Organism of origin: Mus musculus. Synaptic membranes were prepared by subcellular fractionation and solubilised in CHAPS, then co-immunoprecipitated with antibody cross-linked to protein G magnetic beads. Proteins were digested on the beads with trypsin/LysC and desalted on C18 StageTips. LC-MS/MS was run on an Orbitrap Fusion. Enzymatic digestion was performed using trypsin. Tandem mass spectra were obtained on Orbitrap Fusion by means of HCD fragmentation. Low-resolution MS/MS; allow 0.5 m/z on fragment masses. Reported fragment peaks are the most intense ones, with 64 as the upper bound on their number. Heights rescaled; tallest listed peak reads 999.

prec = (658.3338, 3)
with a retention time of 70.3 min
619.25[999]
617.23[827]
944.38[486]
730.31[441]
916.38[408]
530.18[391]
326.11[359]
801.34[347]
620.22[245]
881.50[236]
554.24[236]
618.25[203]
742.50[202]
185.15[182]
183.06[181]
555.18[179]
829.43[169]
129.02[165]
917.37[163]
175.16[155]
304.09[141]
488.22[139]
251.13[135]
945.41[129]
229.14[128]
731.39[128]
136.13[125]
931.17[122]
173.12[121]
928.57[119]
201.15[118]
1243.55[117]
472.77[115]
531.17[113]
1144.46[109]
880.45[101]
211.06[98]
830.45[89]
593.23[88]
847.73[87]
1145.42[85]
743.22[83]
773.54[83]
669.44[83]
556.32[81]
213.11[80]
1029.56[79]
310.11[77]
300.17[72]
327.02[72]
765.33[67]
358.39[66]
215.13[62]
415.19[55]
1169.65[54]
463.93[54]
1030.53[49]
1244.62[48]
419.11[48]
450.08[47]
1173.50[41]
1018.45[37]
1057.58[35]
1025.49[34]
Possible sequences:
1. RM[Oxidation]LAMPLDLDALSPEER (probable)
2. RMLAM[Oxidation]PLDLDALSPEER (unlikely)
These differ only in where the modification sits.
PTMs: oxidation on M2
Chemical formula: C83H141N23O28S2
Monoisotopic mass: 1971.9758 Da
Precursor mass error: +1.9 ppm
Bond coverage: 10 of 16
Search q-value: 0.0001
Protein: Large ribosomal subunit protein mL55 (Mrpl55, Q9CZ83)
Location: 72-88
Precursor neutral mass: 1971.980 Da
Residues whose order the peaks leave open: R1-A4, P6-L7, P14-E16
Annotation (top candidate): b5 = 619.25; y5 = 617.23; b8 = 944.38; y6 = 730.31; y8 = 916.38; y4 = 530.18; y7 = 801.34; b5 13C = 620.22; y5 13C = 618.25; b7 = 829.43; a1 = 129.02; y8 13C = 917.37; y1 = 175.16; y2 or b2 = 304.09; b4 = 488.22; b8 13C = 945.41; y6 13C = 731.39; b11 = 1243.55; b8++ = 472.77; y4 13C = 531.17; y10 = 1144.46; b7 13C = 830.45; y10 13C = 1145.42; y13++ = 743.22; y9 = 1029.56; b5++ = 310.11; y9 13C = 1030.53; b11 13C = 1244.62; b9 = 1057.58